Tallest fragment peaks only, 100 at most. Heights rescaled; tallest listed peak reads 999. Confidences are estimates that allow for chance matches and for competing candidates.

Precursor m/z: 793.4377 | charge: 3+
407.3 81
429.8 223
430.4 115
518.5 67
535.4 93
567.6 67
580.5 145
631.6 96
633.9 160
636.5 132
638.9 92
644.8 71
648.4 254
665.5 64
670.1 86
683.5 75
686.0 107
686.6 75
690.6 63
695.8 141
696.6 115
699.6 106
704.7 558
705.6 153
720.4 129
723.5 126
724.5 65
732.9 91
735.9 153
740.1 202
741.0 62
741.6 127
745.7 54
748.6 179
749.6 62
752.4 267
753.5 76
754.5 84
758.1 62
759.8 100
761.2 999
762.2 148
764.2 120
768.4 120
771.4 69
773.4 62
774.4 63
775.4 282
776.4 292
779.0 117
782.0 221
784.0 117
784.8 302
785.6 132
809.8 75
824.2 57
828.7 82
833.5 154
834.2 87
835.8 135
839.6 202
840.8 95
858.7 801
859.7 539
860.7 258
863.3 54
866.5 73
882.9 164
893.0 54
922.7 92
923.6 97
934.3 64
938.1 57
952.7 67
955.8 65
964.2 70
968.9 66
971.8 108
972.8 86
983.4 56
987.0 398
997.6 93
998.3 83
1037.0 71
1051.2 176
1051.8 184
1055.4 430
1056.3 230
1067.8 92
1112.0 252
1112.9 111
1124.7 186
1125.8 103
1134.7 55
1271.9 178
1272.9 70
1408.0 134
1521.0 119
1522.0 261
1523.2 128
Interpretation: GVLDETVGEGTHVLIPLLQKPY
Probability: 0.99
Modified residues: none
Molecular formula: C109H176N26O33
Precursor mass error: +0.8 ppm
Matched intensity: 38%
Backbone bonds with an ion: 12 of 21
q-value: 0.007
From protein: Prohibitin (SELMODRAFT_144735, D8QQF5)
Taxon: Selaginella moellendorffii
Measured neutral mass: 2377.291 Da
Peak identities:
m/z 761.2: b15(2+) or y6
m/z 858.7: y7
m/z 704.7: b14(2+)
m/z 859.7: y7 M+1
m/z 1055.4: y19(2+)
m/z 987.0: b19(2+)
m/z 648.4: y5
m/z 1112.0: y20(2+)
m/z 429.8: y7(2+)
m/z 740.1: y13(2+)
m/z 882.9: y16(2+)
m/z 741.6: y20(3+)
m/z 1521.0: b15
m/z 997.6: y18(2+)
m/z 535.4: y4
m/z 638.9: b13-H2O(2+)
m/z 922.7: b18(2+)
m/z 407.3: y3
m/z 809.8: b16(2+)
m/z 771.4: b8
m/z 665.5: y18(3+)

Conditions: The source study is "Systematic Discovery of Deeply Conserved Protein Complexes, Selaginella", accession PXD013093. The analysed material came from Selaginella moellendorffii. Conditions of this sample: run type: fraction series; material: green tissue; extract: native protein extract, size exclusion chromatography; fraction: SEC fraction 03. Protein digestion was performed with trypsin. Mass spectrometer: Orbitrap Fusion Lumos. Fragment tolerance: 0.5 m/z.